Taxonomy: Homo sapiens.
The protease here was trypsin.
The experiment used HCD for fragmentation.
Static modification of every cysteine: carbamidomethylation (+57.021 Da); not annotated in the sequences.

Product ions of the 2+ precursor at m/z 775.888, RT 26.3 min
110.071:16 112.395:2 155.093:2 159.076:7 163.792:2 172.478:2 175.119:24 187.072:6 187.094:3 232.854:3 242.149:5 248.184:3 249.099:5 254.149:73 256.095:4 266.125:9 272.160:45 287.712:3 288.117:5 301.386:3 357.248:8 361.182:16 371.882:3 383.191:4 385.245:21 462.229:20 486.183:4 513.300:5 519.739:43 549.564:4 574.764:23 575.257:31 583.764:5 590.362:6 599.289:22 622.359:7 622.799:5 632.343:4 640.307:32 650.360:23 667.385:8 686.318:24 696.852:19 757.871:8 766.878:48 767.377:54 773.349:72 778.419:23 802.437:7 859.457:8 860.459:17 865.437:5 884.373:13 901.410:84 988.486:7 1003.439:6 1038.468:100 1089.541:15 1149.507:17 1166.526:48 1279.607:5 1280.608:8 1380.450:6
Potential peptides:
1. ASLLQHQSSHTGER	secure
Elemental formula: C63H103N23O23
Calculated mass: 1549.7597 Da
Intensity explained: 86%
Protein's organism: Homo sapiens
Neutral mass: 1549.761 Da
Peak labels: 110.071 (Imm-H), 159.076 (b2), 175.119 (y1), 187.072 (internal GE), 242.149 (internal LQ), 254.149 (b3-H2O), 266.125 (internal QH), 272.160 (b3), 288.117 (internal TGE), 357.248 (a4), 361.182 (y3), 385.245 (b4), 462.229 (y4), 513.300 (b5), 519.739 (y9²⁺), 574.764 (y10-H2O²⁺), 575.257 (y10-NH3²⁺), 583.764 (y10²⁺), 599.289 (y5), 640.307 (y11²⁺), 650.360 (b6), 686.318 (y6), 696.852 (y12²⁺), 766.878 (p-H2O²⁺), 767.377 (p-NH3²⁺), 773.349 (y7), 778.419 (b7), 901.410 (y8), 1038.468 (y9), 1089.541 (b10), 1149.507 (y10-NH3), 1166.526 (y10), 1279.607 (y11), 1280.608 (y11 M+1)